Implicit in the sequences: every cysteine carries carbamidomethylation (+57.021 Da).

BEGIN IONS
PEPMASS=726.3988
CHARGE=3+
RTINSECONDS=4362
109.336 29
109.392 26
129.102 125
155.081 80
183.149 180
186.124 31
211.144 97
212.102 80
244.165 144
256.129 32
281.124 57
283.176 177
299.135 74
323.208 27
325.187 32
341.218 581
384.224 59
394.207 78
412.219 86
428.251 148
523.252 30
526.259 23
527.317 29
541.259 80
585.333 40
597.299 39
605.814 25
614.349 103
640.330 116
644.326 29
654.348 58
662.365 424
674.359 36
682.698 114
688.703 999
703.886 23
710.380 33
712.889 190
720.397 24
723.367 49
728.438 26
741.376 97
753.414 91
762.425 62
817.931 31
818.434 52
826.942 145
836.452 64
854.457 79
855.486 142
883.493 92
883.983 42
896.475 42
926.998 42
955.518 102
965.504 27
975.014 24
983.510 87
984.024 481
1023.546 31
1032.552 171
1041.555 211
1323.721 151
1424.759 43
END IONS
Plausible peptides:
- LPGGSIEVTPGKGEGAISVSPPK - confident
PTMs: none
Elemental formula: C96H161N25O32
Precursor error: +0.3 ppm
Explained intensity: 87%
Backbone bonds with an ion: 17 of 22
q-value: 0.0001
Observed mass: 2176.175 Da
Residues the ladder does not order: P10-G11, G13-E14, G15-I17, P22-K23
Peak identities:
- y1-H2O, 129.102
- internal-PG, 155.081
- a2, 183.149
- internal-GK, 186.124
- b2, 211.144
- internal-PGG, 212.102
- y2, 244.165
- internal-TPG, 256.129
- internal-PGK, 283.176
- internal-PGGS, 299.135
- y3-H2O, 323.208
- b4, 325.187
- y3, 341.218
- a5, 384.224
- b5-H2O, 394.207
- b5, 412.219
- y4, 428.251
- internal-PGKGEG, 526.259
- y5, 527.317
- internal-PGGSIE, 541.259
- y12++, 585.333
- y6, 614.349
- b7, 654.348
- y14++, 662.365
- y22+++, 688.703
- y15-H2O++, 703.886
- y15++, 712.889
- precursor-H2O+++, 720.397
- b8, 753.414
- y16++, 762.425
- y17-H2O++, 817.931
- y17-NH3++, 818.434
- y17++, 826.942
- b9-H2O, 836.452
- b9, 854.457
- y9, 855.486
- y18++, 883.493
- y19++, 926.998
- y20++, 955.518
- y21-H2O++, 975.014
- y21++, 984.024
- y11-H2O, 1023.546
- y22++, 1032.552
- y11, 1041.555
- y14, 1323.721
- y15, 1424.759

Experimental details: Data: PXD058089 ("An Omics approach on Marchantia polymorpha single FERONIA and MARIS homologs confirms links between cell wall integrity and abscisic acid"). In terms of species, the sample is from Marchantia polymorpha. The protease used was trypsin. Data were collected with HCD fragmentation on Q Exactive Plus.